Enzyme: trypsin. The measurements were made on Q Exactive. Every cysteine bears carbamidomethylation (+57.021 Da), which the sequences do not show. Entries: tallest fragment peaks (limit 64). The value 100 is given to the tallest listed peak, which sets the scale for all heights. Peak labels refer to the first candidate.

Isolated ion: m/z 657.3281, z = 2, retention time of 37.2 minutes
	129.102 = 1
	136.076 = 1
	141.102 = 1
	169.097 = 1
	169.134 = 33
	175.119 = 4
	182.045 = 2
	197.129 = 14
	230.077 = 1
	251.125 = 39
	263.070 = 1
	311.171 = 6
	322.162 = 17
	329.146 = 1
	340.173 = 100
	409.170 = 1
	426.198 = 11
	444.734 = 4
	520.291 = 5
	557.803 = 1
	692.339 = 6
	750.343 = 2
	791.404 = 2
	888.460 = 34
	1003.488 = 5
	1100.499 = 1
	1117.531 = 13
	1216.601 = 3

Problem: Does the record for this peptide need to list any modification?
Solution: No, none to report.

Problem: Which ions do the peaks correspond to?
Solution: 175.119 -> y1 +R, 520.291 -> y4 +MLT, 692.339 -> y6 +GD, 791.404 -> y7 +V, 888.460 -> y8 +P, 444.734 -> y8++, 1003.488 -> y9 +D, 1117.531 -> y10 +N, 1216.601 -> y11 +V, 197.129 -> b2 +PV, 311.171 -> b3 +N, 426.198 -> b4 +D, 1100.499 -> y10-NH3, 409.170 -> b4-NH3, 169.134 -> a2, 230.077 -> ND internal, 329.146 -> VND internal

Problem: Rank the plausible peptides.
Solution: PVNDPVGDMLTR
How sure: firm

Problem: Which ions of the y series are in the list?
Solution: y1, y4, y6, y7, y8, y9, y10 and y11.

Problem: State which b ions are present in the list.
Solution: b2, b3 and b4.